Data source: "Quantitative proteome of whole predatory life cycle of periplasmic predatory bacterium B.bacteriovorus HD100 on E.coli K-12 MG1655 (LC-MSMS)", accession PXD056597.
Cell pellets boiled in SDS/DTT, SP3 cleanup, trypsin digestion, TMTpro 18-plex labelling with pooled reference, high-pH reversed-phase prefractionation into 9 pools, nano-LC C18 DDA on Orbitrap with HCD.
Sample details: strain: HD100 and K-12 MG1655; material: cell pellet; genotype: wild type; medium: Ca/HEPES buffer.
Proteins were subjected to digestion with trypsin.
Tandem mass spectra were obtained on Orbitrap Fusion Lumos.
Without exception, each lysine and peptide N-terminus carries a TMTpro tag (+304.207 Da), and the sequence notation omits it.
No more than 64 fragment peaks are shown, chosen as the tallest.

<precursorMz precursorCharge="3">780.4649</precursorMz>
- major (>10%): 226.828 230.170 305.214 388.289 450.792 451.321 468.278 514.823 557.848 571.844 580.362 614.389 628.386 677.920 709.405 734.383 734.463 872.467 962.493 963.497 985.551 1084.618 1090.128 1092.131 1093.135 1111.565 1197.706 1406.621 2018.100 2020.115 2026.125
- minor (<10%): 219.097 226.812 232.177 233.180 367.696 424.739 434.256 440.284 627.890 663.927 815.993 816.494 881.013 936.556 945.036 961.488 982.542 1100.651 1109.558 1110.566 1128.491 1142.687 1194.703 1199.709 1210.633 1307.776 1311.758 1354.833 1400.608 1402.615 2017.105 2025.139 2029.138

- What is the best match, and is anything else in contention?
  YKQNIVLYEEK
Certainty: 99%

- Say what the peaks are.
  451.321 = y1+ | 580.362 = y2+ | 709.405 = y3+ | 872.467 = y4+ | 985.551 = y5+ | 1084.618 = y6+ | 1197.706 = y7+ | 1311.758 = y8+ | 936.556 = y10++ | 468.278 = b1+ | 450.792 = b2++ | 514.823 = b3++ | 1142.687 = b4+ | 571.844 = b4++ | 628.386 = b5++ | 1354.833 = b6+ | 677.920 = b6++ | 734.463 = b7++ | 815.993 = b8++ | 945.036 = b10++ | 440.284 = a1+ | 305.214 = intact tag | 816.494 = b8++ M+1

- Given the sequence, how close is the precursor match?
  Compared with the calculated m/z (780.4645), the error amounts to +0.4 ppm.

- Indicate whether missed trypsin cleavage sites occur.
  1 altogether: after K2.

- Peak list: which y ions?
  y1, y2, y3, y4, y5, y6, y7, y8 and y10.